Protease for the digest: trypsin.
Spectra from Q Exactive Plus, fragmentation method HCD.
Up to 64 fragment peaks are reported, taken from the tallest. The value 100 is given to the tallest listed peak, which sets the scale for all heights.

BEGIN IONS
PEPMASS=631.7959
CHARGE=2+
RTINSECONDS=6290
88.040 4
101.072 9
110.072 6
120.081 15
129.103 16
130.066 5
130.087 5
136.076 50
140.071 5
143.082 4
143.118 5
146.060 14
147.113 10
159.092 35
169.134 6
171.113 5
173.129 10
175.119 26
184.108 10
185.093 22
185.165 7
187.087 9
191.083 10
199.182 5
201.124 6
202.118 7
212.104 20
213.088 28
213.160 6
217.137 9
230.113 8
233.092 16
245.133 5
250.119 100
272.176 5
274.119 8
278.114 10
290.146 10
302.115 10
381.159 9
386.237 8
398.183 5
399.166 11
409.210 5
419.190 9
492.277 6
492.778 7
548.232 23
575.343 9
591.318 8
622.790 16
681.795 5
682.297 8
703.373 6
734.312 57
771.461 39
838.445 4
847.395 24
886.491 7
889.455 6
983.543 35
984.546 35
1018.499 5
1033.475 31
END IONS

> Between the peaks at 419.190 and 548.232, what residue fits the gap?
gap=129.042; residue=glutamate (E); residue mass=129.043

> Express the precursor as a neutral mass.
By the relation M = (m/z − 1.00728) × 2, M is 1261.577 Da.

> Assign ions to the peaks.
y1	175.12
y2	290.15
y3	419.19
y4	548.23
y5	734.31
y6	847.40
y7	1033.48
b2	230.11
b2-18	212.10
b2-17	213.09
b3-18	398.18
b3-17	399.17
a1	101.07
a2	202.12
prec-18(2+)	622.79
immonium D	88.04
immonium W	159.09

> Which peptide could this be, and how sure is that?
QTWLWEEDR
Confidence: near certain, 99%
Other candidates: -

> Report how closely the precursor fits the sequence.
Referenced to the computed m/z of 631.7937, the error is +3.6 ppm.